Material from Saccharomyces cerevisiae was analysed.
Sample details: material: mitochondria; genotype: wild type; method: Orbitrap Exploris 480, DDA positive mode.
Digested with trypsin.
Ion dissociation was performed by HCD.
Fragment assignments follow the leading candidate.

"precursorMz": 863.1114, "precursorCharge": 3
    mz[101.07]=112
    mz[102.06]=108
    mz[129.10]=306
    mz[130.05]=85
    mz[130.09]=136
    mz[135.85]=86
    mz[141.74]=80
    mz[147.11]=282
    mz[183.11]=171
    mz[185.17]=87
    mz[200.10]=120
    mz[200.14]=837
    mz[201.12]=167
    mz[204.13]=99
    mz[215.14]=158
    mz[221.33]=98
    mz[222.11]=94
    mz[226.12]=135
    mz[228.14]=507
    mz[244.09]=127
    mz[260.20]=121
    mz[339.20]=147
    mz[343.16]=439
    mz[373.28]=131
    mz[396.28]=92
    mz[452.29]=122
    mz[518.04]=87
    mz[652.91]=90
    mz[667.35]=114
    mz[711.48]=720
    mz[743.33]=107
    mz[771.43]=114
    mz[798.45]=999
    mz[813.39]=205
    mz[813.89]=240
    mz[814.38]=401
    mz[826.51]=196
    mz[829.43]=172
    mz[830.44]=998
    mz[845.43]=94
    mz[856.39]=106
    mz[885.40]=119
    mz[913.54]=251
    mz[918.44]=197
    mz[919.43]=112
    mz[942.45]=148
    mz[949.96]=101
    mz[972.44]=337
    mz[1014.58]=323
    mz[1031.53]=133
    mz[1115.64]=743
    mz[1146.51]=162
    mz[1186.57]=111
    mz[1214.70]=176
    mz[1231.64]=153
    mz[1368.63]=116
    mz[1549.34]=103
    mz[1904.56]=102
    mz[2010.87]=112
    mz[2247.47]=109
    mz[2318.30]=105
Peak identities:
| m/z | ion |
|---|---|
| 147.11 | y1 |
| 260.20 | y2 |
| 373.28 | y3 |
| 711.48 | y6 |
| 826.51 | y7 |
| 913.54 | y8 |
| 1014.58 | y9 |
| 1115.64 | y10 |
| 1214.70 | y11 |
| 228.14 | b2 |
| 343.16 | b3 |
| 942.45 | b8 |
| 129.10 | y1-H2O |
| 130.09 | y1-NH3 |
| 200.14 | a2 |
| 339.20 | PQL internal |
| 452.29 | PQLL internal |
| 101.07 | imm(Q) |
| 102.06 | imm(E) |
Call: NIDLTQEQTSNEVTTSDPQLLLK
Probability correct: 99%
PTMs: none
Calculated monoisotopic mass: 2586.3025 Da
Matched intensity: 44%
Cleavages seen: 12 of 22
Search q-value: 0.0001
Protein: J-type co-chaperone JAC1, mitochondrial (JAC1, P53193)
Location: 85-107
Neutral mass: 2586.312 Da
Order taken from the database: N1-I2, L4-Q8, T9-E12, P18-L20